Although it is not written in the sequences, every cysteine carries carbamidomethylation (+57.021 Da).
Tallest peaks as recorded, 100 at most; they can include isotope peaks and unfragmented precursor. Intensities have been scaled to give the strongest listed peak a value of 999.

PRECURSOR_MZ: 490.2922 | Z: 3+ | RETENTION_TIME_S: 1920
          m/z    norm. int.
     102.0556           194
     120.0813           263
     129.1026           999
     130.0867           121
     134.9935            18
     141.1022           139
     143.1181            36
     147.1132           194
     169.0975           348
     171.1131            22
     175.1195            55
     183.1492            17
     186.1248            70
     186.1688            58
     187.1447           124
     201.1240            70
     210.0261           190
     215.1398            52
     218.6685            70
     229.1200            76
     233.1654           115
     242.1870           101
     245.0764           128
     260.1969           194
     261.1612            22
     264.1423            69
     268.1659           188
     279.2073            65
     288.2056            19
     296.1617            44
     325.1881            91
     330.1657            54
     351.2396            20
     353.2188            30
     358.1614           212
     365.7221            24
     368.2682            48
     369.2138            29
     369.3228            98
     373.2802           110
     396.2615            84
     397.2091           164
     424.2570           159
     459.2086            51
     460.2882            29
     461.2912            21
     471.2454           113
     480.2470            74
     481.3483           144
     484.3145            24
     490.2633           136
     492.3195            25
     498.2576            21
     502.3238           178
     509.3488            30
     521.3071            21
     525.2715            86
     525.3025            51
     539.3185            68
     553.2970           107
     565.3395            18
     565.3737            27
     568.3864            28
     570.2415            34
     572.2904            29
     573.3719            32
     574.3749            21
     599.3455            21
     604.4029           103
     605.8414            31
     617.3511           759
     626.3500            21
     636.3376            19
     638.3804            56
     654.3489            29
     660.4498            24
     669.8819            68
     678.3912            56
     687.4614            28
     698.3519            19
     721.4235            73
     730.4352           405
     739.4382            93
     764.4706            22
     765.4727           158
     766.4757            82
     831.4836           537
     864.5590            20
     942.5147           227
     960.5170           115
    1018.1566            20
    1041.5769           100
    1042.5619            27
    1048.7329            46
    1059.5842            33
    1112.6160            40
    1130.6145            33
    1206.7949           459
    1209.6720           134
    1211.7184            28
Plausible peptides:
* IKPAVETLDELLK: almost certain, 99%
Modified residues: none
Calculated monoisotopic mass: 1467.8548 Da
Precursor mass error: -0.1 ppm
Share of listed intensity explained: 59%
Cleavages seen: 12 of 12
Protein: CatecholO-methyltransferase domain containing protein 1, putative (ACA1_278110, L8H6V4)
Taxon: Acanthamoeba castellanii
Neutral mass: 1467.855 Da
Order taken from the database: none
Interpreted peaks: 102.06 immonium E; 129.10 y1-H2O; 130.09 y1-NH3; 147.11 y1; 187.14 y3^2; 242.19 b2; 260.20 y2; 268.17 internal PAV; 330.17 internal VET; 358.16 internal LDE; 365.72 y6^2; 373.28 y3; 396.26 internal KPAV; 397.21 internal PAVE; 459.21 internal ETLD; 471.25 internal LDEL; 481.35 a5; 484.31 y4-H2O; 492.32 b5-NH3; 498.26 internal PAVET; 502.32 y4; 509.35 b5; 599.35 y5-H2O; 605.84 y11-NH3^2; 617.35 y5; 638.38 b6; 669.88 y12-NH3^2; 678.39 y12^2; 721.42 b7-H2O; 730.44 y6; 739.44 b7; 831.48 y7; 942.51 y8-H2O; 960.52 y8; 1041.58 y9-H2O; 1042.56 y9-NH3; 1059.58 y9; 1112.62 y10-H2O; 1130.61 y10; 1209.67 b11

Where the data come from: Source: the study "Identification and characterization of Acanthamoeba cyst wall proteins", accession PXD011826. This sample is of Acanthamoeba castellanii str. Neff origin. The sample: strain: Neff; material: purified mature cyst walls. Proteolysis was carried out with trypsin.